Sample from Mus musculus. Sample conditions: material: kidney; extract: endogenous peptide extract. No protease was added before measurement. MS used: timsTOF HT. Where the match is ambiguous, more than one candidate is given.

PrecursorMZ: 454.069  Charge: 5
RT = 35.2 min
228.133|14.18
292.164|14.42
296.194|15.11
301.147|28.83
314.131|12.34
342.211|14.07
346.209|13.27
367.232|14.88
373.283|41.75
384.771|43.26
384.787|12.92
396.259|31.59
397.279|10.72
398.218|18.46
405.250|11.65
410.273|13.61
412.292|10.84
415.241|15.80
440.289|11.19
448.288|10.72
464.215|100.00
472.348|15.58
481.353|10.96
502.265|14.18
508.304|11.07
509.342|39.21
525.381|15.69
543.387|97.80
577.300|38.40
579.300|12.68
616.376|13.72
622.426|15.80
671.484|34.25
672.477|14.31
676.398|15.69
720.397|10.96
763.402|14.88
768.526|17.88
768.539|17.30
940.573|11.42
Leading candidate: MKLYSLSVLYKGDPKAVLLK
Confidence: 90%
PTMs: none | Formula: C107H180N24O27S | Matched intensity: 56% | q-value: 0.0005 | Organism: Mus musculus | Stretches of unproven order: M1-L9, Y10-K11, G12-D13, L18-K20
Ions assigned:
- 373.283: y3
- 384.771: y7++
- 396.259: internal PKAV
- 397.279: internal AVLL
- 405.250: internal KLY
- 412.292: internal KAVL
- 464.215: internal YKGD
- 472.348: y4
- 509.342: internal PKAVL
- 543.387: y5
- 616.376: y11++
- 622.426: internal PKAVLL
- 671.484: y6
- 768.539: y7
- 940.573: y9